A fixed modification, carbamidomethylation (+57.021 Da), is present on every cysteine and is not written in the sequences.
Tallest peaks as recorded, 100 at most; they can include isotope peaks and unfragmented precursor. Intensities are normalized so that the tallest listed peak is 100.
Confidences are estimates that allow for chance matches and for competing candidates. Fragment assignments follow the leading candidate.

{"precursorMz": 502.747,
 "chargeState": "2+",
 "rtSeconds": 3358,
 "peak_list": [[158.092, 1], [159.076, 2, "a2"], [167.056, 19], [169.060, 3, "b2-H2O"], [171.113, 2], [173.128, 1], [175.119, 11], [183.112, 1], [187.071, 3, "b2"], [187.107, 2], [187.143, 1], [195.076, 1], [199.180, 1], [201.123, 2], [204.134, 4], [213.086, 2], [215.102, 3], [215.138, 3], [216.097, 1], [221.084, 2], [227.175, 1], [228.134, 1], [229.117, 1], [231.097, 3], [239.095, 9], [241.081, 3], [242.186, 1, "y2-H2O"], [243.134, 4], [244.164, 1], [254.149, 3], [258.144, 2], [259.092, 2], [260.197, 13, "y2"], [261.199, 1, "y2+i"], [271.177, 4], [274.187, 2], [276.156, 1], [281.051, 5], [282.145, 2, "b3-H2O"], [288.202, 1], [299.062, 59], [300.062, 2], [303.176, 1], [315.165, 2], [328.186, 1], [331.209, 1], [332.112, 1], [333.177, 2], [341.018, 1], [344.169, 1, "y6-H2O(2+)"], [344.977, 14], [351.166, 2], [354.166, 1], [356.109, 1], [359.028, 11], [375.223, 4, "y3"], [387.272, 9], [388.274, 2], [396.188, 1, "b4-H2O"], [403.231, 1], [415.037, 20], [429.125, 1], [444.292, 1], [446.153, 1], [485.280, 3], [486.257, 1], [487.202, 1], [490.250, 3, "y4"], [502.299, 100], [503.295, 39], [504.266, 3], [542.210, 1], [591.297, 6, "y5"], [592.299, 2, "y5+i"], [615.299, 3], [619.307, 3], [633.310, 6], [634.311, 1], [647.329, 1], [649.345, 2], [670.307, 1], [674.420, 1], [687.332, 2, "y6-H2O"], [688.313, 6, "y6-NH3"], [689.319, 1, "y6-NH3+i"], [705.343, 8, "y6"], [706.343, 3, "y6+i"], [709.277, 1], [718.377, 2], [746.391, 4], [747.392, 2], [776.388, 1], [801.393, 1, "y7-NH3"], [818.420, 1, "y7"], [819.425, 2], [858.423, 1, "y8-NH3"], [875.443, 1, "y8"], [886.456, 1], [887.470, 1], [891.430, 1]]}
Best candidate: EGLNTDDLK 0.99
PTMs: none; Formula: C41H69N11O18; Share of listed intensity explained: 13%; Backbone bonds with an ion: 7 of 8; Protein: Phosphoenolpyruvate synthase (ppsA, O67899); Protein's organism: Aquifex aeolicus; Peptide ends: one end was not made by the enzyme

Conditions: organism=Aquifex aeolicus. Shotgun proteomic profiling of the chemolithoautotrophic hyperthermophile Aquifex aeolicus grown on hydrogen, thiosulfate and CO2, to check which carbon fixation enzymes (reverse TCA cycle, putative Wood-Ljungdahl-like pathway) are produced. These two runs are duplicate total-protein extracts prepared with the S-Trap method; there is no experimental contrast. The digest was prepared with trypsin. For these measurements the instrument was Q Exactive and fragmentation was done by HCD.